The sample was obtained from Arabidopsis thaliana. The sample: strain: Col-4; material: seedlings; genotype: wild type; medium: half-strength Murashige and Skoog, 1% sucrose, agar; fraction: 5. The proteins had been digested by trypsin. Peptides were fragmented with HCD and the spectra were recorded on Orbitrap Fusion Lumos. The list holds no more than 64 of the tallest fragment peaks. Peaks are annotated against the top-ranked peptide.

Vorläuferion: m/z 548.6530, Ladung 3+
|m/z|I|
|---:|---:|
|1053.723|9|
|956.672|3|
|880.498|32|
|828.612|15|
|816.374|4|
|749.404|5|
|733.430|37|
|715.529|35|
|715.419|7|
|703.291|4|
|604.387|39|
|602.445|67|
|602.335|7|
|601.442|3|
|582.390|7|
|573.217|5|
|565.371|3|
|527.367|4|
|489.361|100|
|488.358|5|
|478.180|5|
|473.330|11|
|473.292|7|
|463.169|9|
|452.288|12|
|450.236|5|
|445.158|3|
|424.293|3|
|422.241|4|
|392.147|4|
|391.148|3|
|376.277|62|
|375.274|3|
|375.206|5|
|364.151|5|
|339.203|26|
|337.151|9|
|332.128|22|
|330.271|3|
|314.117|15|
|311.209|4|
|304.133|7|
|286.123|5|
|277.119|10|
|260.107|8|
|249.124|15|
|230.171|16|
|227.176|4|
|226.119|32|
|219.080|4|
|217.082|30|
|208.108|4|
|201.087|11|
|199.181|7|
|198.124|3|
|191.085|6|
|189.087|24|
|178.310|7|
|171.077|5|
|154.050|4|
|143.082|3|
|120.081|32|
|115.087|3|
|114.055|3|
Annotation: 489.361 y2, 602.445 y3, 376.277 y1, 715.529 y4, 226.119 QP internal, 339.203 PQI internal, 332.128 b3, 230.171 tag ion, 828.612 y5, 314.117 b3-H2O, 452.288 PQII internal, 201.087 b2, 1053.723 y7, 463.169 b4, 260.107 MQ internal, 199.181 II-CO internal, 304.133 a3, 191.085 SM-CO internal, 478.180 SMMQ internal, 573.217 b5-H2O, 227.176 II internal, 219.080 SM internal, 527.367 y7^2, 956.672 y6, 565.371 PQIIL internal, 391.148 MMQ internal, 445.158 b4-H2O, 198.124 QP-CO internal, 114.055 b1
Interpretation: [+42.0106]-ASMMQPQIILLK[+229.1629]
Estimated confidence: 99%
Modifications: acetylation on the N-terminus and a TMT 6/10/11-plex tag on K12
Chemical formula: C71[13C]4H131N16[15N]O19S2
Calculated monoisotopic mass: 1642.9353 Da
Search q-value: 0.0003
Protein: T-complex protein 1 subunit eta (CCT7, Q9SF16)
Location: 2-13
Observed mass: 1642.937 Da
Order taken from the database: none